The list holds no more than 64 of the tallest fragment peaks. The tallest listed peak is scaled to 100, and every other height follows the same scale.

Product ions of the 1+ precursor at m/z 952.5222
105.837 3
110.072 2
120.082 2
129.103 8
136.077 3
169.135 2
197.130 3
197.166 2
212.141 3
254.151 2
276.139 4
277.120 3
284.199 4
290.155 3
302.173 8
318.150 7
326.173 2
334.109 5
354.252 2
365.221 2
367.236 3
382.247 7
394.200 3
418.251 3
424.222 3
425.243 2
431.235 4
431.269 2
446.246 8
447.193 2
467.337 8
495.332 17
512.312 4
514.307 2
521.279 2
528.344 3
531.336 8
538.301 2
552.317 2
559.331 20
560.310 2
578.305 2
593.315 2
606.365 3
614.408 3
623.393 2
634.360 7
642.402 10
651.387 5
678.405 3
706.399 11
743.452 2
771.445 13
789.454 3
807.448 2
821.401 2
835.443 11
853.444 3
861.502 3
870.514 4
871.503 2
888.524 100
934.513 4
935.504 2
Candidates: {"KM(+15.99)GLIFEV": "confident, 99%"}
Molecular formula: C44H73N9O12S; Theoretical neutral mass: 951.5099 Da; Cleavages seen: 5 of 7; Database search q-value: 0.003; Protein match: Transmembrane emp24 domain-containing protein 2 (TMED2, Q15363); Location: 42-49; Observed mass: 951.515 Da; Stretches of unproven order: K1-M2, G3-L4
Matched peaks:
120.082 → imm F
212.141 → b2-CH4SO
276.139 → b2
382.247 → b4-CH4SO
394.200 → y3
418.251 → a4
446.246 → b4
495.332 → b5-CH4SO
531.336 → a5
559.331 → b5
642.402 → b6-CH4SO
678.405 → a6
706.399 → b6
771.445 → b7-CH4SO
807.448 → a7
835.443 → b7
888.524 → prec-CH4SO
934.513 → prec-H2O
935.504 → prec-NH3

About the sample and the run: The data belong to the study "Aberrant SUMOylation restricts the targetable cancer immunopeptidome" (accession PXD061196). The biological source of the sample is Homo sapiens. Conditions of this sample: strain: Karpas-1106P; material: cells (cell line); health: primary mediastinal large B-cell lymphoma; extract: HLA class-I bound peptides (W6/32 immunopurification). Was there a digestion step? No, the peptides were measured without protease treatment. Setup: Q Exactive, HCD.